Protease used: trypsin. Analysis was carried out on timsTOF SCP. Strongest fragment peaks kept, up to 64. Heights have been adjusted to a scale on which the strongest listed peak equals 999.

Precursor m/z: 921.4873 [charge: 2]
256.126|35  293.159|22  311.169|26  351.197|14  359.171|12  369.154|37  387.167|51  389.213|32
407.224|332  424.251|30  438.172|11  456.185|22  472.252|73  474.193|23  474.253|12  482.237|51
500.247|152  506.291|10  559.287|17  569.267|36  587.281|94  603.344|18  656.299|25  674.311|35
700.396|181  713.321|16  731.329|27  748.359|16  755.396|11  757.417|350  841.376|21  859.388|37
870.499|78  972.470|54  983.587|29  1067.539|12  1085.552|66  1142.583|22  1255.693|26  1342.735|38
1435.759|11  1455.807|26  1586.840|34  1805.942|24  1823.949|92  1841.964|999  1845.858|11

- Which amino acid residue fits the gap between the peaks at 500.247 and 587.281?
  The separation is 87.034, consistent with serine (S) at residue mass 87.032.

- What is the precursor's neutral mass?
  In daltons, 1840.960, from (m/z − 1.00728) × 2.

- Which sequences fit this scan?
  #1 GPTMLSSGQLIGPPVPYK - almost certain

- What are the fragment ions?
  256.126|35 [b3]  293.159|22 [n/a]  311.169|26 [n/a]  351.197|14 [internal GPPV]  359.171|12 [a4]  369.154|37 [b4-H2O]  387.167|51 [b4]  389.213|32 [y3-H2O]
407.224|332 [y3]  424.251|30 [n/a]  438.172|11 [n/a]  456.185|22 [n/a]  472.252|73 [a5]  474.193|23 [n/a]  474.253|12 [n/a]  482.237|51 [b5-H2O]
500.247|152 [b5]  506.291|10 [y4]  559.287|17 [a6]  569.267|36 [b6-H2O]  587.281|94 [b6]  603.344|18 [y5]  656.299|25 [b7-H2O]  674.311|35 [b7]
700.396|181 [y6]  713.321|16 [b8-H2O]  731.329|27 [b8]  748.359|16 [n/a]  755.396|11 [n/a]  757.417|350 [y7]  841.376|21 [b9-H2O]  859.388|37 [b9]
870.499|78 [y8]  972.470|54 [b10]  983.587|29 [y9]  1067.539|12 [b11-H2O]  1085.552|66 [b11]  1142.583|22 [b12]  1255.693|26 [y12]  1342.735|38 [y13]
1435.759|11 [b15]  1455.807|26 [y14]  1586.840|34 [y15]  1805.942|24 [n/a]  1823.949|92 [n/a]  1841.964|999 [precursor]  1845.858|11 [n/a]

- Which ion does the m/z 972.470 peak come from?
  The ion observed at m/z 972.470 is b10. It represents the first 10 residues (GPTMLSSGQL), charge 1+.

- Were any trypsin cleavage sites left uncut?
  Zero.

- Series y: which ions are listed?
  y3, y4, y5, y6, y7, y8, y9, y12, y13, y14 and y15.

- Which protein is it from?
  Laccase BP76 (A0A0S3AND7), residues 256 to 273.